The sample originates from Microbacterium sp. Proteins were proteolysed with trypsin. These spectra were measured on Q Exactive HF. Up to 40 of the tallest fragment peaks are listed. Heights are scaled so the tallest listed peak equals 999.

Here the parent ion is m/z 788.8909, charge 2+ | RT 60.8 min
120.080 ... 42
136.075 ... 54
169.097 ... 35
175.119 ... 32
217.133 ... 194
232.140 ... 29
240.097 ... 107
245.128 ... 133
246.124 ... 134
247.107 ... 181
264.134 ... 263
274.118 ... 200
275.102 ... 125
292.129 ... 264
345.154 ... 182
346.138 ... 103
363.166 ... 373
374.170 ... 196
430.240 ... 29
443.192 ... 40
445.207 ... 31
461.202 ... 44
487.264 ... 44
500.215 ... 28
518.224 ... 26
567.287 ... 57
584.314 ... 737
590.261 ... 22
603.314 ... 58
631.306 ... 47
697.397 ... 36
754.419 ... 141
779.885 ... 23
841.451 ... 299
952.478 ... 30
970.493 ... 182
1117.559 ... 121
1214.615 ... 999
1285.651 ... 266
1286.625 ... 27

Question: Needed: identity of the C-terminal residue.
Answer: It is arginine (R).

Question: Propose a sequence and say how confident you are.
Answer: QYAPFESGLPGPTGR - 99%

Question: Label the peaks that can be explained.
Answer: 1214.615 = y12, 584.314 = y6, 363.166 = b3, 841.451 = y9, 1285.651 = y13, 292.129 = b2, 264.134 = a2, 274.118 = b2-H2O, 374.170 = internal PFE, 217.133 = internal PF-CO, 970.493 = y10, 345.154 = b3-H2O, 754.419 = y8, 245.128 = internal PF, 275.102 = b2-NH3, 1117.559 = y11, 346.138 = b3-NH3, 567.287 = y6-NH3, 136.075 = immonium Y, 631.306 = internal PFESGL, 487.264 = y5, 461.202 = internal PFES, 120.080 = immonium F, 443.192 = b4-NH3, 697.397 = y7, 169.097 = internal AP, 175.119 = y1, 445.207 = internal APFE, 952.478 = y10-H2O, 430.240 = y4, 232.140 = y2, 518.224 = internal PFESG, 779.885 = precursor-H2O^2, 590.261 = b5-NH3

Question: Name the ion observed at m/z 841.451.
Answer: That's y9 at m/z 841.451, in other words the last 9 residues (SGLPGPTGR), charge 1+.

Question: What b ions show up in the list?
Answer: b2 and b3.

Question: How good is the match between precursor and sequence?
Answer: Compared with the calculated m/z (788.8914), the error amounts to -0.6 ppm.